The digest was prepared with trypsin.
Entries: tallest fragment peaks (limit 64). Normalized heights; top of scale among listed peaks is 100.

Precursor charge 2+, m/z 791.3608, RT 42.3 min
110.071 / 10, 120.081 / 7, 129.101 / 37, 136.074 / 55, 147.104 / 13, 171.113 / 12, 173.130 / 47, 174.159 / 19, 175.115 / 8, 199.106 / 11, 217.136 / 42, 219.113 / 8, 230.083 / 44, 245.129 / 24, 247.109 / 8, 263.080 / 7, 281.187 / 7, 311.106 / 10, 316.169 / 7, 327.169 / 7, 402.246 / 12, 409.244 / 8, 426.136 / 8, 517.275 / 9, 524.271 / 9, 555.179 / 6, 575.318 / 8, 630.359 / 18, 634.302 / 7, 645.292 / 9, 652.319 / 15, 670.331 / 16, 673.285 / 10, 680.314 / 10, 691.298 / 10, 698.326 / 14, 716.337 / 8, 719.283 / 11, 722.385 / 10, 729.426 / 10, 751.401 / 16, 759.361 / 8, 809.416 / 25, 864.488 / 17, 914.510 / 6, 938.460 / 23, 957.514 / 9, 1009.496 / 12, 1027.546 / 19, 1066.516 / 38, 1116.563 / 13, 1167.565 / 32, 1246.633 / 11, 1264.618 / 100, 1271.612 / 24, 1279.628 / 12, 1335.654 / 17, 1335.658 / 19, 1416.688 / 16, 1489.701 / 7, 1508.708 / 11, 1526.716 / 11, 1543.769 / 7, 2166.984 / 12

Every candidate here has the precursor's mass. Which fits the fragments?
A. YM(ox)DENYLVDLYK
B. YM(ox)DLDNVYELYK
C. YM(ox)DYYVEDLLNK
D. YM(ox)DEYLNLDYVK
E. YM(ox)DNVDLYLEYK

Select D (YM(ox)DEYLNLDYVK). Tally of matched b and y ions: 5 for A, 3 for B, 3 for C, 9 for D and 3 for E.

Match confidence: confident
Peak identities: 129.10 (y1-H2O), 136.07 (imm Y), 247.11 (b2-CH4SO), 311.11 (b2), 409.24 (y3), 426.14 (b3), 524.27 (y4), 555.18 (b4), 751.40 (y6), 759.36 (prec-CH4SO++), 864.49 (y7), 1027.55 (y8), 1271.61 (y10)